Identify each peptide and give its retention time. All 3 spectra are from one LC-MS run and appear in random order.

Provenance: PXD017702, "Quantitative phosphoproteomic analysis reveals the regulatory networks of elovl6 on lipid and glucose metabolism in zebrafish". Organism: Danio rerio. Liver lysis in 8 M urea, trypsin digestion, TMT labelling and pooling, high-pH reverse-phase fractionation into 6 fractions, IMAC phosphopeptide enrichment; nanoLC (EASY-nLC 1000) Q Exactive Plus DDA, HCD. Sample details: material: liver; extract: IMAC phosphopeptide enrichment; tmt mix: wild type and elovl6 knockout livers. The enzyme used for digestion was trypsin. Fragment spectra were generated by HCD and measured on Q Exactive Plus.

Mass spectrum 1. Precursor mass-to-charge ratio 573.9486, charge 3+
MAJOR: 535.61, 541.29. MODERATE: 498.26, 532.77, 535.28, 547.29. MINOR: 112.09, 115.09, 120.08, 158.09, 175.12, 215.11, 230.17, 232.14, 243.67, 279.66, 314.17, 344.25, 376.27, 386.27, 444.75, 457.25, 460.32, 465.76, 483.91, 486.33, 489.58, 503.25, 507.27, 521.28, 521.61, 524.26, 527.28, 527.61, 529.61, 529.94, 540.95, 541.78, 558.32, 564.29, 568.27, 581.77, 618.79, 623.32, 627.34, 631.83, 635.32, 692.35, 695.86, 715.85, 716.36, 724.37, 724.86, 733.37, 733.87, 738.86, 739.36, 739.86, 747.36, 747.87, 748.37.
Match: (+229.16)-RGDS(+79.97)FRGAGFQGR
Match probability: 99%
Ions assigned: {"112.09": "R-NH3 immonium", "120.08": "F immonium", "158.09": "y1-NH3", "175.12": "y1", "215.11": "y2-NH3", "230.17": "tag ion", "232.14": "y2", "279.66": "b3^2+", "314.17": "b4-H3PO4^2+", "386.27": "b1", "465.76": "b6-H3PO4^2+", "498.26": "y9^2+", "507.27": "y4", "532.77": "y10-H3PO4^2+", "541.29": "prec-H3PO4^3+", "558.32": "b3", "564.29": "y5", "568.27": "prec-NH3^3+", "618.79": "y12-H3PO4^2+", "627.34": "b4-H3PO4", "631.83": "b10-H3PO4^2+", "635.32": "y6", "692.35": "y7", "695.86": "b11-H3PO4^2+", "724.37": "b12-H3PO4^2+", "724.86": "b12-H3PO4^2+ M+1"}
Elution time: 18.4 minutes

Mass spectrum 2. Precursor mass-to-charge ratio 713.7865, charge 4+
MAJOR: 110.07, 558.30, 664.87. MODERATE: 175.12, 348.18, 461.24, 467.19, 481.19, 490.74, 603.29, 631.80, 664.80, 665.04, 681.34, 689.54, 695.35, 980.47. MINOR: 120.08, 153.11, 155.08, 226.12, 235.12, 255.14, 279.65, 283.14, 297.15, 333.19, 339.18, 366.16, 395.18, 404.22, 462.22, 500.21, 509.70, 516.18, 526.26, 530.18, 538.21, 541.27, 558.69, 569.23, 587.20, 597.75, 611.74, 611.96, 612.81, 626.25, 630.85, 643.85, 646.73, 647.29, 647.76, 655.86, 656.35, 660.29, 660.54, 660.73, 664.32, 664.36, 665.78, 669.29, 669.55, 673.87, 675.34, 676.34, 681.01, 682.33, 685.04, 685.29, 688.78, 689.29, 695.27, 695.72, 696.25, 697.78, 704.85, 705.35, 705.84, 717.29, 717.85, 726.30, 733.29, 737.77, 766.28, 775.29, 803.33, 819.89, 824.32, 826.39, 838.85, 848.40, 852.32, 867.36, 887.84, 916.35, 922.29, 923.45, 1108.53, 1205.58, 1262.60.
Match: (+42.01)-ADRDS(+79.97)GS(+79.97)EHGGFATGPGAGPMHPGAASR
Match probability: 99%
Ions assigned: {"110.07": "H immonium", "120.08": "F immonium", "155.08": "internal GP", "175.12": "y1", "226.12": "internal PGA", "235.12": "internal HP", "279.65": "y6^2+", "283.14": "internal GPGA", "297.15": "internal PGAA", "333.19": "y3", "339.18": "y7-H2O^2+", "348.18": "y7^2+", "366.16": "internal PMH", "404.22": "y4", "461.24": "y5", "462.22": "y9^2+", "490.74": "y10^2+", "500.21": "b4", "526.26": "y11^2+", "530.18": "b9-H3PO4^2+", "541.27": "y6-NH3", "558.30": "y6", "558.69": "b10-H3PO4^2+", "569.23": "b5-H3PO4", "587.20": "b11-H3PO4^2+", "603.29": "y13^2+", "626.25": "b6-H3PO4", "631.80": "y14^2+", "660.73": "b12-H3PO4^2+", "682.33": "y15^2+", "689.29": "prec-H3PO4^4+", "689.54": "prec-H3PO4^4+ M+1", "695.35": "y7", "696.25": "b13-H3PO4^2+", "717.85": "y16^2+", "775.29": "b15-H3PO4^2+", "819.89": "y18^2+", "826.39": "y8", "848.40": "y19^2+", "852.32": "b17-H3PO4^2+", "887.84": "b18-H3PO4^2+", "916.35": "b19-H3PO4^2+", "922.29": "b8-H3PO4", "923.45": "y9", "980.47": "y10", "1108.53": "y12", "1205.58": "y13", "1262.60": "y14"}
Elution time: 23.5 minutes

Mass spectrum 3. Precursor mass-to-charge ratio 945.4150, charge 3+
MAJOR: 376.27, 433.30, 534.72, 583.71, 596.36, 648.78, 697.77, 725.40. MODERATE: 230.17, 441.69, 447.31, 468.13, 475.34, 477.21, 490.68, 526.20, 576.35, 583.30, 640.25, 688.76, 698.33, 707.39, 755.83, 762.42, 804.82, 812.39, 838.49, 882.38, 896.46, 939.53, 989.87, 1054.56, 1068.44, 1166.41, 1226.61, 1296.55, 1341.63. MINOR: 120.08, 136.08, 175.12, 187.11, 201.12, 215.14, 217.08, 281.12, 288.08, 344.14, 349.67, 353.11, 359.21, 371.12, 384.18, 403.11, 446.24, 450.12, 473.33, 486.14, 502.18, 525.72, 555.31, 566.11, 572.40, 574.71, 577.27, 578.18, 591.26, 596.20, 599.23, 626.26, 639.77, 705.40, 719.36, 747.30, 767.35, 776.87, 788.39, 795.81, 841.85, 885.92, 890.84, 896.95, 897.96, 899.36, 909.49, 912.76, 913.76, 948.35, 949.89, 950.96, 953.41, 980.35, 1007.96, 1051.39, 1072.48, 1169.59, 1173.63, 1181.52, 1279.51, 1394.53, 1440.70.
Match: (+229.16)-ESHDS(+79.97)DADLDVDGDDTLEYGK(+229.16)
Match probability: 99%
Ions assigned: {"136.08": "Y immonium", "215.14": "internal TL", "217.08": "internal DT", "230.17": "tag ion", "288.08": "internal DGD", "344.14": "internal DLD", "349.67": "b4^2+", "359.21": "b1", "376.27": "y1", "384.18": "b5-H3PO4^2+", "403.11": "internal DGDD", "433.30": "y2", "441.69": "b6-H3PO4^2+", "446.24": "b2", "477.21": "b7-H3PO4^2+", "490.68": "b6^2+", "526.20": "b7^2+", "534.72": "b8-H3PO4^2+", "555.31": "a3", "574.71": "b8-H2O^2+", "583.30": "b3", "583.71": "b8^2+", "591.26": "b9-H3PO4^2+", "596.36": "y3", "640.25": "b9^2+", "648.78": "b10-H3PO4^2+", "688.76": "b10-H2O^2+", "697.77": "b10^2+", "698.33": "b4", "707.39": "y4-H2O", "725.40": "y4", "747.30": "b11^2+", "755.83": "b12-H3PO4^2+", "767.35": "b5-H3PO4", "795.81": "b12-H2O^2+", "804.82": "b12^2+", "838.49": "y5", "841.85": "b14-H3PO4^2+", "882.38": "b6-H3PO4", "890.84": "b14^2+", "899.36": "b15-H3PO4^2+", "912.76": "prec-H3PO4^3+", "939.53": "y6", "948.35": "b15^2+", "949.89": "b16-H3PO4^2+", "953.41": "b7-H3PO4", "980.35": "b6", "989.87": "b16-H2O^2+", "1051.39": "b7", "1054.56": "y7", "1068.44": "b8-H3PO4", "1166.41": "b8", "1169.59": "y8", "1181.52": "b9-H3PO4", "1226.61": "y9", "1279.51": "b9", "1296.55": "b10-H3PO4", "1341.63": "y10", "1394.53": "b10", "1440.70": "y11"}
Elution time: 35.1 minutes